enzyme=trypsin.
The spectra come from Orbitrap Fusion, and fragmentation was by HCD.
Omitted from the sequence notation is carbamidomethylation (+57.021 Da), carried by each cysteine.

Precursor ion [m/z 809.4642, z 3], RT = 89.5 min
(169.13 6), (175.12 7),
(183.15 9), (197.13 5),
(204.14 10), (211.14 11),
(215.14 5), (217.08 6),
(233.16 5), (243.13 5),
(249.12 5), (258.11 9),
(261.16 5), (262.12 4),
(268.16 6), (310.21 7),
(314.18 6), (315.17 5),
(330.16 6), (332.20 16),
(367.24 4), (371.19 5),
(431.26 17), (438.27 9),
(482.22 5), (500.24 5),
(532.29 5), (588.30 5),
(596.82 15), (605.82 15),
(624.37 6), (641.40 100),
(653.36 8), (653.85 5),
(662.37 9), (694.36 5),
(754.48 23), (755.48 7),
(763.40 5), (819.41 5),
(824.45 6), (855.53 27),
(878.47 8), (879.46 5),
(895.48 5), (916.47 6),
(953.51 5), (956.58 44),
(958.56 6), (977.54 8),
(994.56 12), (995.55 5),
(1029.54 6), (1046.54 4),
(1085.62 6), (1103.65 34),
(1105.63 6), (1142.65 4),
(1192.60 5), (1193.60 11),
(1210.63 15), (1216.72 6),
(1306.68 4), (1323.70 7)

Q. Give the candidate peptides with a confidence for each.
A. QEIEKPVAVSELFTTLPIVQGK
Probability correct: 99%

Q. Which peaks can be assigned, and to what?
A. 169.13 -> int(PV-CO); 183.15 -> int(LP-CO); 197.13 -> int(PV); 204.14 -> y2; 211.14 -> int(LP); 215.14 -> int(TL); 217.08 -> int(SE); 233.16 -> int(LF-CO); 243.13 -> int(EI); 249.12 -> int(FT); 258.11 -> b2; 261.16 -> int(LF); 268.16 -> int(PVA); 310.21 -> int(PIV); 314.18 -> y3-H2O; 315.17 -> y3-NH3; 332.20 -> y3; 367.24 -> int(PVAV); 371.19 -> b3; 431.26 -> y4; 438.27 -> int(PIVQ); 482.22 -> b4-H2O; 500.24 -> b4; 532.29 -> b10-H2O^2; 596.82 -> b11-H2O^2; 605.82 -> b11^2; 624.37 -> y6-NH3; 641.40 -> y6; 653.36 -> b12-H2O^2; 653.85 -> b12-NH3^2; 662.37 -> b12^2; 754.48 -> y7; 824.45 -> b7; 855.53 -> y8; 878.47 -> b8-NH3; 895.48 -> b8; 956.58 -> y9; 977.54 -> b9-NH3; 994.56 -> b9; 1103.65 -> y10; 1193.60 -> b11-NH3; 1210.63 -> b11; 1216.72 -> y11; 1306.68 -> b12-NH3

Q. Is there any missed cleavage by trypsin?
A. Zero missed sites.